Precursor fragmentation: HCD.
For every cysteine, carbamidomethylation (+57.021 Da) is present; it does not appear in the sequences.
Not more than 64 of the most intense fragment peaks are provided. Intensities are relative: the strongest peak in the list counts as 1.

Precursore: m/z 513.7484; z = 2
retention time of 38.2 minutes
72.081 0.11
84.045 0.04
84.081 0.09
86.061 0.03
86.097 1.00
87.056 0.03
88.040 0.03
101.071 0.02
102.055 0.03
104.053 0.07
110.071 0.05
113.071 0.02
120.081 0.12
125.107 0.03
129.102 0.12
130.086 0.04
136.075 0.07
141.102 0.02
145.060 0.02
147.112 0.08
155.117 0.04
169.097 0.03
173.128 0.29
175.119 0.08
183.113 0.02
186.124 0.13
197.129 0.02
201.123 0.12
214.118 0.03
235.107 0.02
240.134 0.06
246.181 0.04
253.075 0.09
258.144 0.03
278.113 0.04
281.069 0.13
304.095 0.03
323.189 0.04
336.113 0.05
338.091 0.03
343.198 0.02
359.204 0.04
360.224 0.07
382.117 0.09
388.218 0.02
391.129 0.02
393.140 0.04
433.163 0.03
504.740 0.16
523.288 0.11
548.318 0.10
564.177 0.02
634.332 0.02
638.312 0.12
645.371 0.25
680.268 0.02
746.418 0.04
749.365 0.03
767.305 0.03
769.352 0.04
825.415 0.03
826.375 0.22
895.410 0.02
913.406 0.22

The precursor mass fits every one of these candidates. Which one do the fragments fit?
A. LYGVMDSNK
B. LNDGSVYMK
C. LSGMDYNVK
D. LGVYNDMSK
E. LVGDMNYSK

Result: C, LSGMDYNVK.

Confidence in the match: 0.99
Matched peaks:
ion	m/z
imm(L/I)	86.097
a2	173.128
y7	826.375
y8	913.406
precursor-H2O 2+	504.740
internal NV-CO	186.124
y1-H2O	129.102
y5	638.312
b2	201.123
y4	523.288
imm(V)	72.081
imm(K-NH3)	84.081
y1	147.112
y3	360.224
imm(Y)	136.075
imm(M)	104.053
b3-H2O	240.134
y6	769.352
y1-NH3	130.086
internal DYN	393.140
y2	246.181
internal YN	278.113
imm(N)	87.056
internal NV	214.118
imm(D)	88.040
b3	258.144
internal GMD	304.095
y3-NH3	343.198
internal SGMD	391.129
b2-H2O	183.113
internal SG	145.060